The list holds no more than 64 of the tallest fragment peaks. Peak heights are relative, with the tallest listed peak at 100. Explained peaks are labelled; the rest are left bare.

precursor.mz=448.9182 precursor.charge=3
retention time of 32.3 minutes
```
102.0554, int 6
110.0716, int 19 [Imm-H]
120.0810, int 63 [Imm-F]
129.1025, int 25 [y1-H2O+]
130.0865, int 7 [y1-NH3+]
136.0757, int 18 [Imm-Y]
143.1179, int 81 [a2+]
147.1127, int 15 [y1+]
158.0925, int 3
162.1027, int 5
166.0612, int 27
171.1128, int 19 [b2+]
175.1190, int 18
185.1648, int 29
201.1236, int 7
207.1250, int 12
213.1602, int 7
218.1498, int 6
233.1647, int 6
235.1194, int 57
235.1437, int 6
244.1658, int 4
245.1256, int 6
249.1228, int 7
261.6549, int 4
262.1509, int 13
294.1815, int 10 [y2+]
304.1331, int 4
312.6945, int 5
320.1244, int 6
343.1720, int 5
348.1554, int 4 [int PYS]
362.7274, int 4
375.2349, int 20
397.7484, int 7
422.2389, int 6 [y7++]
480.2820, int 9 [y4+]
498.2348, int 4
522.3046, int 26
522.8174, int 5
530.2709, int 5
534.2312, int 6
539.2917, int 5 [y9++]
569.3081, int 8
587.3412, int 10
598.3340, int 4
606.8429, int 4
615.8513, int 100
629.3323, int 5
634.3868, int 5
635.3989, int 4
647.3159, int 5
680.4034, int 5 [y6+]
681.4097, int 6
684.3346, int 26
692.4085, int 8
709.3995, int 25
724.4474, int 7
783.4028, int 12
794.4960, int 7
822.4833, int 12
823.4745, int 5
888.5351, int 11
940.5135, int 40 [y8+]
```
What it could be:
1) GLPHPYSISVFK - fairly high, 90%
Modified residues: none
Elemental formula: C65H97N15O16
Monoisotopic mass: 1343.7238 Da
Mass error: +6.7 ppm
Backbone bonds with an ion: 8 of 11
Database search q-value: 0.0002
Residues whose order the peaks leave open: G1-L2, S7-I8, S9-V10

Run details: The analysed material came from Pocillopora acuta. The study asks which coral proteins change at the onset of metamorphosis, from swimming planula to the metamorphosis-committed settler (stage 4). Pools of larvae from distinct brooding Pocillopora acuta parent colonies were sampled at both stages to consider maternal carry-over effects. Sample details: material: whole larvae (pool of 10); time: stage 4 settler. Digestion: trypsin. For these measurements the instrument was Q Exactive HF and fragmentation was done by HCD.